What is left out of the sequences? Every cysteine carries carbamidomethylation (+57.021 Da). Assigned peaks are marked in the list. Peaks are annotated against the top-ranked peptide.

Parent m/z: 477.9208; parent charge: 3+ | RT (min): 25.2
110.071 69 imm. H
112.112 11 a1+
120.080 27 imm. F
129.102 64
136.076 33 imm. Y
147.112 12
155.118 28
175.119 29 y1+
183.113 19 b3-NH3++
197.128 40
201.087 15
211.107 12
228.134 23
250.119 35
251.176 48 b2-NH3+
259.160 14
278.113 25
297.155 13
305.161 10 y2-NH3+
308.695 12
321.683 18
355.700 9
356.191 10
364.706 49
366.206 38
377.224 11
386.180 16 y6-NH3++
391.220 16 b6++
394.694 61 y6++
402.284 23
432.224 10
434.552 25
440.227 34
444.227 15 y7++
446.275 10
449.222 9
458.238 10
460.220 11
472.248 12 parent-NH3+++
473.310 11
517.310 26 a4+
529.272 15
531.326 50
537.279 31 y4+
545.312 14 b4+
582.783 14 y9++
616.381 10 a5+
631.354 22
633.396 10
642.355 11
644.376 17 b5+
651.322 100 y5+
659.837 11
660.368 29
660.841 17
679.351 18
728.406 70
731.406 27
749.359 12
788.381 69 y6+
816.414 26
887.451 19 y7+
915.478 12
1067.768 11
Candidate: (+26)-IKNYVHNNTFR, probability 75%
Precursor neutral mass: 1430.741 Da

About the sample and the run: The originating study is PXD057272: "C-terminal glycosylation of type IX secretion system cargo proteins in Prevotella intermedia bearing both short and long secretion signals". Material from Prevotella intermedia ATCC 25611 = DSM 20706 was analysed. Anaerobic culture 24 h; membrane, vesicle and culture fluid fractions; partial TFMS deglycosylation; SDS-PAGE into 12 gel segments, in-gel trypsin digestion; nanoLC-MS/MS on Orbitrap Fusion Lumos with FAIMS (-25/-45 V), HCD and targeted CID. Experimental condition: strain: ATCC 25611; medium: brain-heart infusion and tryptic soy broth with hemin, vitamin K and cysteine; time: 24 h growth. Enzymatic digestion was performed using trypsin. The instrument in this experiment was Orbitrap Fusion Lumos.